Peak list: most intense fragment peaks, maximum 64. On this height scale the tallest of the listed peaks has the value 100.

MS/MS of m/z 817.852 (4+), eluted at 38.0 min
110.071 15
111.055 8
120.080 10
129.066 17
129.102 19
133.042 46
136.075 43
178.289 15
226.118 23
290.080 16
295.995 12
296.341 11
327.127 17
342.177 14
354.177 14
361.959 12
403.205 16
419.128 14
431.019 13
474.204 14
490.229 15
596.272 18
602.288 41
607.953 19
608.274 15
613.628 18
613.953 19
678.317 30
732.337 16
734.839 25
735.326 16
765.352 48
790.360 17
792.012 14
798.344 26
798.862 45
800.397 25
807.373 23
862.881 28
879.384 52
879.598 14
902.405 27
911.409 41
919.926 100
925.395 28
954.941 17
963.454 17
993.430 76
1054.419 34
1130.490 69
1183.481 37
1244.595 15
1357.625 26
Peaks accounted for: 403.205 = y3, 490.229 = y4, 678.317 = y6, 879.384 = y8, 993.430 = y9, 1130.490 = y10, 1357.625 = y12, 807.373 = y14^2, 919.926 = y16^2, 613.628 = y16^3, 963.454 = y17^2, 602.288 = b5, 765.352 = b6, 925.395 = b7, 1054.419 = b8, 1183.481 = b9, 734.839 = y13-NH3^2, 798.862 = y14-NH3^2, 862.881 = y15-NH3^2, 911.409 = y16-NH3^2, 954.941 = y17-NH3^2, 226.118 = int. PQ, 290.080 = int. C(+57.02)E, 327.127 = int. PDN, 354.177 = int. PQQ, 110.071 = imm H, 120.080 = imm F, 133.042 = imm C(cam), 136.075 = imm Y
Putative peptide: KPDNFYC(+57.02)EEC(+57.02)SPQQQNLHNSNSTSNNR (confident)
Formula: C131H198N44O51S2 | Calculated mass: 3267.3694 Da | Backbone bonds with an ion: 15 of 26 | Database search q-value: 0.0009

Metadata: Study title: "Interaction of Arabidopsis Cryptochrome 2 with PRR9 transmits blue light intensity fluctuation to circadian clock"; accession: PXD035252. organism=Arabidopsis thaliana. Sample conditions: genotype: PRR9:PRR9-GFP transgenic; material: seedlings; treatment: blue light 40 µmol m-2 s-1; time: 5 h blue light from ZT0 (ZT5); medium: MS medium with 3% sucrose; extract: GFP-Trap immunoprecipitation of PRR9-GFP, on-bead trypsin digest. Peptides were produced with trypsin as the protease. Fragmentation was carried out by HCD, with Orbitrap Fusion Lumos as the instrument.